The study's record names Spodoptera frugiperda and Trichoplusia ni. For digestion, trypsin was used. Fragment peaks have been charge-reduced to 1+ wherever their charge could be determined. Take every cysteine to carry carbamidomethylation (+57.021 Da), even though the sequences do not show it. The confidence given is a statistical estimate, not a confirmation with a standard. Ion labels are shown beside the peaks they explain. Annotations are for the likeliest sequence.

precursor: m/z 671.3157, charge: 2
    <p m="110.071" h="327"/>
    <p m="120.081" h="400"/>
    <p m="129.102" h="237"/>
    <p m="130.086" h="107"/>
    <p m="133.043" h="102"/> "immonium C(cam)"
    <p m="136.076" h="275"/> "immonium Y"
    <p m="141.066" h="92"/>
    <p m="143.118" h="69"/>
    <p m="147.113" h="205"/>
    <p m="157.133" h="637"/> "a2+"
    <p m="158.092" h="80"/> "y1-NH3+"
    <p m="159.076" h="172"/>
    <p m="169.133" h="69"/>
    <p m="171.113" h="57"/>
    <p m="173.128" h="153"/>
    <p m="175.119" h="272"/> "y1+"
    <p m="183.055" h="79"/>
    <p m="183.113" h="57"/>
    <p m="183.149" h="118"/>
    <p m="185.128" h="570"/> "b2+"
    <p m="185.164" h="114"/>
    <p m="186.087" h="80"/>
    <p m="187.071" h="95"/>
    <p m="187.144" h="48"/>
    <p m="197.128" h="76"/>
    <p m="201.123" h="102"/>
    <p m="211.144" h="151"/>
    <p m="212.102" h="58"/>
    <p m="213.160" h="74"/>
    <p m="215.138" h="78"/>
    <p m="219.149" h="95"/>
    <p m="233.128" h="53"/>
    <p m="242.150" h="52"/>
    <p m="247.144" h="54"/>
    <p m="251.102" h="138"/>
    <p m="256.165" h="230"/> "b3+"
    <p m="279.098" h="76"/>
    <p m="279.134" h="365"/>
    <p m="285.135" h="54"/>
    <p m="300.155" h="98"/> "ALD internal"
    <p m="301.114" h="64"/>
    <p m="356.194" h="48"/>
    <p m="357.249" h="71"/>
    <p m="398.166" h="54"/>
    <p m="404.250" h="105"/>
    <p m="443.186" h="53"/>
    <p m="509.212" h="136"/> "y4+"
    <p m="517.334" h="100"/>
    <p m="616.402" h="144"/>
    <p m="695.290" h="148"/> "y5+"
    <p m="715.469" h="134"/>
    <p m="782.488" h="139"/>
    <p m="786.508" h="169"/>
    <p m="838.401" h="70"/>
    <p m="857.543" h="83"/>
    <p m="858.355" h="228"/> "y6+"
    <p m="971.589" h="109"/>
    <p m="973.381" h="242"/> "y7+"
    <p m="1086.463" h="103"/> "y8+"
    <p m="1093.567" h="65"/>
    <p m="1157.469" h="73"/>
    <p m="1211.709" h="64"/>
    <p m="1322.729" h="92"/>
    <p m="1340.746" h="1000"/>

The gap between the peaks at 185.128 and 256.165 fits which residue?
Here the gap is 71.037, a match for alanine (A) with its residue mass of 71.037.

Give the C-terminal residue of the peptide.
Arginine, symbol R.

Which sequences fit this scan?
ALALDYWSSCR (near certain)

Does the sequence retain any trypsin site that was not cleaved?
No missed cleavages.

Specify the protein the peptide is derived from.
Enhanced level of genomic instability 1 (LOC118272414, A0A9R0D8S4, Spodoptera frugiperda), residues 1257 to 1267.

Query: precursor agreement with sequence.
Calculated m/z: 671.3164; error: -1.1 ppm.